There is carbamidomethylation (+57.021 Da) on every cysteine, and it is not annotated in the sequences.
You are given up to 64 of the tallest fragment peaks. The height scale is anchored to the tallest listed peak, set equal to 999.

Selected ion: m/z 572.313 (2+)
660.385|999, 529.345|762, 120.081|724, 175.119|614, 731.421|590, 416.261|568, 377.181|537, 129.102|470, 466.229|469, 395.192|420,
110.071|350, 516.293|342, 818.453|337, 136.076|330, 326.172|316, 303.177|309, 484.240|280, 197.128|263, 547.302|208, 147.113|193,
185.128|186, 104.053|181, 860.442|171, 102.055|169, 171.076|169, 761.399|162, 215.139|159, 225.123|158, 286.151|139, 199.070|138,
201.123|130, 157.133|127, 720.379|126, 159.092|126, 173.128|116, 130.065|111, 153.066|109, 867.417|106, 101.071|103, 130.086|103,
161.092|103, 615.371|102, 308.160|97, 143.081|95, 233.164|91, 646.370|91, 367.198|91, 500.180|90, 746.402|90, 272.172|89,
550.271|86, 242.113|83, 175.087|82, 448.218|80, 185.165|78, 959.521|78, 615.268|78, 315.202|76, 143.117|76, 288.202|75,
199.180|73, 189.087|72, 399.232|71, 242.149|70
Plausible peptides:
1. [Gln->pyro-Glu]-QLTSAMLLQR (prob. 99%)
Explained intensity: 52%
Protein: E3 SUMO-protein ligase PIAS2 (PIAS2, O75928)
Neutral mass: 1142.611 Da
Identified fragments:
660.385|999 [y5+], 529.345|762 [y4+], 120.081|724 [unknown], 175.119|614 [y1+], 731.421|590 [y6+], 416.261|568 [y3+], 377.181|537 [unknown], 129.102|470 [unknown], 466.229|469 [b5-H2O+], 395.192|420 [b4-H2O+],
110.071|350 [unknown], 516.293|342 [unknown], 818.453|337 [y7+], 136.076|330 [unknown], 326.172|316 [b3+], 303.177|309 [y2+], 484.240|280 [b5+], 197.128|263 [a2+], 547.302|208 [unknown], 147.113|193 [unknown],
185.128|186 [unknown], 104.053|181 [M immonium], 860.442|171 [unknown], 102.055|169 [unknown], 171.076|169 [internal TS-H2O], 761.399|162 [unknown], 215.139|159 [internal LT], 225.123|158 [b2+], 286.151|139 [y2-NH3+], 199.070|138 [unknown],
201.123|130 [unknown], 157.133|127 [unknown], 720.379|126 [unknown], 159.092|126 [unknown], 173.128|116 [unknown], 130.065|111 [unknown], 153.066|109 [unknown], 867.417|106 [unknown], 101.071|103 [Q immonium], 130.086|103 [unknown],
161.092|103 [internal TS-CO], 615.371|102 [unknown], 308.160|97 [b3-H2O+], 143.081|95 [unknown], 233.164|91 [unknown], 646.370|91 [unknown], 367.198|91 [unknown], 500.180|90 [unknown], 746.402|90 [unknown], 272.172|89 [unknown],
550.271|86 [unknown], 242.113|83 [unknown], 175.087|82 [unknown], 448.218|80 [unknown], 185.165|78 [unknown], 959.521|78 [unknown], 615.268|78 [unknown], 315.202|76 [unknown], 143.117|76 [unknown], 288.202|75 [unknown],
199.180|73 [unknown], 189.087|72 [internal TS], 399.232|71 [y3-NH3+], 242.149|70 [internal LQ]

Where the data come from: Sample species: Homo sapiens. Sample details: material: ejaculated spermatozoa. The digesting enzyme was trypsin. Peptides were fragmented with HCD.